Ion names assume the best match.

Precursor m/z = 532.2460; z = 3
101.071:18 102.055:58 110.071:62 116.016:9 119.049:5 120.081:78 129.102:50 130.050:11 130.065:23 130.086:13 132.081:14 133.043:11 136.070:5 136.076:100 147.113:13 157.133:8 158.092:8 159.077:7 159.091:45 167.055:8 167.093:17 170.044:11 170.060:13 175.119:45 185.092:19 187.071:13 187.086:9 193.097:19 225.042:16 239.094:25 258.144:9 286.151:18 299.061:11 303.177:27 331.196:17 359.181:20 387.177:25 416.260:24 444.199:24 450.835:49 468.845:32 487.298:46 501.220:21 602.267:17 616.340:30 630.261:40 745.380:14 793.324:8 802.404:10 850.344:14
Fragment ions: no ion series assigned
Shortlist: no reliable match
Neutral mass: 1593.716 Da

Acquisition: Organism(s): Rattus norvegicus. Recorded for this sample: method: nanoLC-MS/MS, data-dependent acquisition, label-free. Protease used: trypsin.